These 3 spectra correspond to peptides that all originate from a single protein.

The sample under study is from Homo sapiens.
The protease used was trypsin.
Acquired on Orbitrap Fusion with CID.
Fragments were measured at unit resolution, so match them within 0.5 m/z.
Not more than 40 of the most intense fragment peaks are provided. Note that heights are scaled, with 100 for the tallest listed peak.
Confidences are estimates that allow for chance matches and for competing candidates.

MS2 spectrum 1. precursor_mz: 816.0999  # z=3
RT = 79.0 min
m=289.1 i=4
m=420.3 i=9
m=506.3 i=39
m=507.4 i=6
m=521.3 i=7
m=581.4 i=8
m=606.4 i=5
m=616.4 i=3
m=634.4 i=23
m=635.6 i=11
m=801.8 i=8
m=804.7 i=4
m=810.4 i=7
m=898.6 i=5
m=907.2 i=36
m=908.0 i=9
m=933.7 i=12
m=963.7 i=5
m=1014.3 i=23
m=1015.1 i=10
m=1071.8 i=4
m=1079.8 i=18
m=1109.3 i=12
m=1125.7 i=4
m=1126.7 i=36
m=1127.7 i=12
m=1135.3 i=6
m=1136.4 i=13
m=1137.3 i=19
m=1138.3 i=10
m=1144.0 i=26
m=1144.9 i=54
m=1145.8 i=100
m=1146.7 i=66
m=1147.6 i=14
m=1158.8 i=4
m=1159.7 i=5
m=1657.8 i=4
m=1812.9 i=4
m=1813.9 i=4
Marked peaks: {"y2": 289.1, "b1": 420.3, "b2": 521.3, "y4": 581.4, "a3": 606.4, "b3-H2O": 616.4, "b3": 634.4, "b3 iso1": 635.6, "parent-H2O 3+": 810.4, "y12 2+": 907.2, "b11 2+": 933.7, "y13 2+": 963.7, "y14 2+": 1014.3, "b13 2+": 1079.8, "y6-NH3": 1125.7, "b14 2+": 1136.4, "b8-H2O": 1158.8, "b8-NH3": 1159.7, "y12": 1812.9, "y12 iso1": 1813.9}
ID: [TMTpro]-DTIPQTSEQK[TMTpro]EYENR (confident)

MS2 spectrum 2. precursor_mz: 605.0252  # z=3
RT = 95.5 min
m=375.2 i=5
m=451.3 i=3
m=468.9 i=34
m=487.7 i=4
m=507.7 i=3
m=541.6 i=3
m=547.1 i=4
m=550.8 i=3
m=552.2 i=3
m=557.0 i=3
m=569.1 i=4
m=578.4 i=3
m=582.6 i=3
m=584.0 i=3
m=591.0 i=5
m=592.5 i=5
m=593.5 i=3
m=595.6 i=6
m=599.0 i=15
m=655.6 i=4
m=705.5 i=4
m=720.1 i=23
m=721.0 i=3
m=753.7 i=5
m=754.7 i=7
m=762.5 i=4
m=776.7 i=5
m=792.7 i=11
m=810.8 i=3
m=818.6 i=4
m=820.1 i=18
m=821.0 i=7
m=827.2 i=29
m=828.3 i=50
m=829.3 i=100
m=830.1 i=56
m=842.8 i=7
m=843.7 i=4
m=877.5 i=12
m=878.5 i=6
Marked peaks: {"y3": 375.2, "y5 2+": 468.9, "b3": 592.5, "parent-H2O 3+": 599.0, "b4": 705.5, "b8 2+": 720.1, "b5": 762.5, "b10 2+": 820.1, "b6": 877.5, "b6 iso1": 878.5}
ID: [TMTpro]-SLSLGDK[TMTpro]EISR (confident)

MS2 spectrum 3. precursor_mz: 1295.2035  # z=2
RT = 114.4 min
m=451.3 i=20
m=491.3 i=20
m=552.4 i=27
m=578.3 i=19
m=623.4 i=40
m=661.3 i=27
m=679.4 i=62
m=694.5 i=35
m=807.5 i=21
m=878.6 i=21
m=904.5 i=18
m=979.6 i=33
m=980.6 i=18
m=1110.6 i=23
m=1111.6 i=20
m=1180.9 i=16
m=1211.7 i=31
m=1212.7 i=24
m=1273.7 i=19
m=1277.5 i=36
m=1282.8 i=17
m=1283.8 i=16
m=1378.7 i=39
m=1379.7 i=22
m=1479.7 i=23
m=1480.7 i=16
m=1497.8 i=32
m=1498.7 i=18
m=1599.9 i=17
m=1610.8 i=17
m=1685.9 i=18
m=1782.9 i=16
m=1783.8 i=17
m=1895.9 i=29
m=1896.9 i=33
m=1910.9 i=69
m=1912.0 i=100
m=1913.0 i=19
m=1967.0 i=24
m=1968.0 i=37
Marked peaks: {"y1": 451.3, "b2": 491.3, "y2": 552.4, "b3": 578.3, "y3": 623.4, "b4-H2O": 661.3, "b4": 679.4, "y4": 694.5, "y5": 807.5, "y6": 878.6, "b6": 904.5, "y7": 979.6, "y7 iso1": 980.6, "y8": 1110.6, "y9": 1211.7, "y9 iso1": 1212.7, "y10": 1282.8, "y10 iso1": 1283.8, "b12": 1378.7, "b12 iso1": 1379.7, "b13": 1479.7, "b13 iso1": 1480.7, "y13": 1497.8, "y13 iso1": 1498.7, "b14": 1610.8, "y15": 1685.9, "b16": 1782.9, "b16 iso1": 1783.8, "b17": 1895.9, "b17 iso1": 1896.9, "y17": 1910.9, "y17 iso1": 1912.0, "b18": 1967.0}
ID: [TMTpro]-SVSTPQSTGSAATMTALAATK[TMTpro] (confident)

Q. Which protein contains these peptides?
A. Synergin gamma (SYNRG, Q9UMZ2).

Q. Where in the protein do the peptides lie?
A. SVSTPQSTGSAATMTALAATK (642-662), DTIPQTSEQKEYENR (969-983), SLSLGDKEISR (1073-1083).

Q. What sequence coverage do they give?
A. Together they cover 47 out of 1314 residues (4%).